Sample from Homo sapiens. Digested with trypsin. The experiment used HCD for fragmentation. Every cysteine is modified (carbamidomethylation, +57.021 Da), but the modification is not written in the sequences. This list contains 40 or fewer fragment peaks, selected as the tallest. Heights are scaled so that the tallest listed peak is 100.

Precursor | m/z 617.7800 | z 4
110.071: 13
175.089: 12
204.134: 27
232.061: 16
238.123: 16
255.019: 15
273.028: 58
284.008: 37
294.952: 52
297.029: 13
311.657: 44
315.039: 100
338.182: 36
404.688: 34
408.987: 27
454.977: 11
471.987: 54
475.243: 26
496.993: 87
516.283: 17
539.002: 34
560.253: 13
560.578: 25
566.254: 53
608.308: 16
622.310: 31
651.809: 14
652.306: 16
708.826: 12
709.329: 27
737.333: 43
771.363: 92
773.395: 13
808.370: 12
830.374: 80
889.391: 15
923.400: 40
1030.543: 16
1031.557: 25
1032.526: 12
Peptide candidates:
#1 RQEEIDYRPDGGAGDADFHYR via the M+1 peak (fairly confident, 90%)
Elemental formula: C105H151N33O37; Protein's organism: Homo sapiens; Precursor neutral mass: 2467.091 Da (M+1 peak)
Fragment ions: 110.071 imm H | 238.123 y(3) 2+ | 311.657 y(4) 2+ | 338.182 y(2) | 404.688 y(6) 2+ | 475.243 y(3) | 566.254 y(15) 3+ | 622.310 y(4) | 651.809 b(10) 2+ | 652.306 b(10) 2+ isotope | 708.826 b(12) 2+ | 709.329 b(12) 2+ isotope | 737.333 y(5) | 771.363 b(6) | 808.370 y(6) | 830.374 b(15) 2+ | 923.400 y(7)